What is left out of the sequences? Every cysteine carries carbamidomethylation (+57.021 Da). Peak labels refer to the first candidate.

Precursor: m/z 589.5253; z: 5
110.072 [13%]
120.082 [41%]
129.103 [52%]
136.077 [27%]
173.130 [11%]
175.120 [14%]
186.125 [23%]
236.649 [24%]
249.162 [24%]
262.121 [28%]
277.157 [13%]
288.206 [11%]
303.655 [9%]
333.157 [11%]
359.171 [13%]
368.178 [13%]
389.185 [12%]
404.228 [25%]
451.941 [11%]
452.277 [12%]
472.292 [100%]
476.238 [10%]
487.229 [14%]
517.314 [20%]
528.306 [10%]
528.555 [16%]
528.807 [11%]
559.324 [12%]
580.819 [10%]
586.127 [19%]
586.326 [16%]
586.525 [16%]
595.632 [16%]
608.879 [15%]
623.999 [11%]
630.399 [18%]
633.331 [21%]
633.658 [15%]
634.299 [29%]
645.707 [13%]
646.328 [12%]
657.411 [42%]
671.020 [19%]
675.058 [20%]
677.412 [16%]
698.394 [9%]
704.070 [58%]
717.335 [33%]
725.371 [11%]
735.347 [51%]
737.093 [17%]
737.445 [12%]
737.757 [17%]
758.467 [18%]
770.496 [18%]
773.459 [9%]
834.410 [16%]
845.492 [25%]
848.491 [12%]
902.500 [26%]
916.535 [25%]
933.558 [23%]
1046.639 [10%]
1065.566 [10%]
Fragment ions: y4 (472.29), y19+++ (704.07), b7 (735.35), y6 (657.41), imm. F (120.08), b7-H2O (717.34), b6 (634.30), imm. Y (136.08), y8-NH3 (916.54), y4++ (236.65), int. IY-CO (249.16), int. GK (186.13), y8 (933.56), b18+++ (633.33), y18+++ (675.06), b19+++ (671.02), parent-NH3^5 (586.13), y7 (770.50), y20+++ (737.09), parent-NH3^5 M+1 (586.33), parent-NH3^5 M+2 (586.53), y12++ (677.41), b17+++ (595.63), b8 (834.41), y11++ (608.88), y1 (175.12), b5 (487.23), int. IY (277.16), b7-H2O++ (359.17), imm. H (110.07), b7++ (368.18), y15++ (848.49), y12+++ M+1 (452.28), y2 (288.21), y12+++ (451.94), b20+++ (725.37), y9 (1046.64)
Possible peptides:
* ARDGSFTVSAQKNVEHGIIYIGKPSLR - 99%
Modified residues: none | Chemical formula: C130H211N39O39 | Calculated mass: 2942.5726 Da | Precursor error: +5.9 ppm | Share of listed intensity explained: 67% | Bonds covered: 16 of 26 | Taxon: Homo sapiens | Precursor neutral mass: 2942.590 Da | Residues whose order the peaks leave open: A1-S5, A10-K12, N13-E15, G22-K23, P24-S25

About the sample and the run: The specimen is from Homo sapiens. How were the ions fragmented? By HCD.